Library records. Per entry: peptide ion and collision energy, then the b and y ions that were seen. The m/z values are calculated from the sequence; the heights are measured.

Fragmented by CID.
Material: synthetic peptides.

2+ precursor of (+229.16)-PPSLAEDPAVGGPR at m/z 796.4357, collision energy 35
511.308	1 <b3>
624.392	4 <b4>
653.373	100 <y7>
695.429	3 <b5>
768.400	4 <y8>
824.472	4 <b6>
939.498	87 <b7>
968.480	2 <y10>
1107.588	2 <b9>
1206.657	2 <b10>
1265.648	5 <y13>

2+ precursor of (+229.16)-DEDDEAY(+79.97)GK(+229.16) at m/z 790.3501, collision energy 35
345.197	23 <b1>
374.186	3 <y4 2+>
376.276	26 <y1>
433.297	19 <y2>
438.707	1 <y5 2+>
474.240	17 <b2>
496.220	3 <y6 2+>
589.267	67 <b3>
618.255	5 <y8 2+>
676.327	24 <y3>
704.294	100 <b4>
747.364	60 <y4>
833.336	32 <b5>
876.407	5 <y5>
904.373	13 <b6>
991.434	49 <y6>
1106.460	18 <y7>
1147.403	11 <b7>
1204.424	8 <b8>
1235.503	6 <y8>

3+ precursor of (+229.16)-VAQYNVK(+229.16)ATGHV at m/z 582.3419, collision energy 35
255.145	7 <y2>
312.167	6 <y3>
329.239	4 <b1>
413.214	5 <y4>
421.258	10 <y6 2+>
484.251	6 <y5>
528.334	15 <b3>
631.387	30 <b7 2+>
666.906	44 <b8 2+>
691.398	1 <b4>
708.893	11 <y11 2+>
717.429	68 <b9 2+>
745.940	100 <b10 2+>
814.470	6 <b11 2+>
841.509	2 <y6>

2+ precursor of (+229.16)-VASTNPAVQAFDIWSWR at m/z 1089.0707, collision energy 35
329.239	10 <b1>
361.198	2 <y2>
400.276	15 <b2>
448.230	6 <y3>
487.308	12 <b3>
588.355	15 <b4>
634.310	16 <y4>
702.398	65 <b5>
738.375	1 <y12 2+>
747.394	100 <y5>
799.451	6 <b6>
845.920	2 <y14 2+>
862.421	13 <y6>
870.488	23 <b7>
969.557	36 <b8>
1009.489	12 <y7>
1097.615	12 <b9>
1168.652	12 <b10>
1208.585	30 <y9>
1307.653	18 <y10>
1315.721	10 <b11>
1378.690	9 <y11>
1430.748	64 <b12>
1475.743	95 <y12>
1543.832	15 <b13>
1589.786	21 <y13>
1690.834	12 <y14>
1729.911	6 <b14>
1777.866	18 <y15>
1816.943	2 <b15>
1848.903	25 <y16>

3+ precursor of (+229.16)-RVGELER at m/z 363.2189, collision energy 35
175.119	40 <y1>
193.639	9 <b1 2+>
209.126	4 <y3 2+>
243.174	2 <b2 2+>
271.684	5 <b3 2+>
273.648	2 <y4 2+>
302.158	1 <y5 2+>
304.162	18 <y2>
336.206	42 <b4 2+>
386.271	2 <b1>
392.748	20 <b5 2+>
417.246	35 <y3>
457.269	100 <b6 2+>
546.288	7 <y4>
603.310	7 <y5>
702.378	2 <y6>
784.488	1 <b5>

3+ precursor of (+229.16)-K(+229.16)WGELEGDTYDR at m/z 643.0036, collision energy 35
387.257	4 <b2 2+>
453.209	2 <y3>
554.257	64 <y4>
601.353	32 <b6 2+>
629.863	5 <b7 2+>
669.284	2 <y5>
687.377	100 <b8 2+>
726.305	14 <y6>
737.901	1 <b9 2+>
773.507	1 <b2>
819.432	4 <b10 2+>
855.348	9 <y7>
876.946	59 <b11 2+>
959.571	2 <b4>
968.432	9 <y8>
1097.475	1 <y9>
1154.496	3 <y10>
1340.575	3 <y11>

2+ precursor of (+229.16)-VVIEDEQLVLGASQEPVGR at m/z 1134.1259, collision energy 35
329.239	13 <b1>
428.307	64 <b2>
541.391	21 <b3>
557.304	8 <y5>
670.434	27 <b4>
685.363	7 <y6>
772.395	41 <y7>
785.461	100 <b5>
843.432	19 <y8>
900.453	99 <y9>
914.503	32 <b6>
920.476	1 <y17 2+>
1013.537	93 <y10>
1042.562	52 <b7>
1112.606	52 <y11>
1155.646	57 <b8>
1225.690	28 <y12>
1254.714	93 <b9>
1353.749	23 <y13>
1367.798	60 <b10>
1424.820	17 <b11>
1482.791	86 <y14>
1495.857	23 <b12>
1582.889	6 <b13>
1597.818	36 <y15>
1710.948	6 <b14>
1726.861	34 <y16>
1839.990	60 <b15>
1939.013	32 <y18>

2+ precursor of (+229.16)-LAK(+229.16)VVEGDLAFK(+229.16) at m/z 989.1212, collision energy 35
343.254	4 <b1>
376.276	17 <y1>
414.291	5 <b2>
523.344	27 <y2>
549.868	2 <b6 2+>
594.381	16 <y3>
635.892	11 <b8 2+>
692.434	5 <b9 2+>
707.465	92 <y4>
727.953	11 <b10 2+>
771.549	32 <b3>
782.479	10 <y10 2+>
801.487	6 <b11 2+>
817.998	26 <y11 2+>
822.492	6 <y5>
870.618	25 <b4>
879.514	41 <y6>
969.686	21 <b5>
1008.556	20 <y7>
1098.729	47 <b6>
1107.625	27 <y8>
1155.750	5 <b7>
1206.693	23 <y9>
1270.777	100 <b8>
1383.861	17 <b9>
1454.898	29 <b10>
1563.951	8 <y10>
1601.967	20 <b11>
1634.988	11 <y11>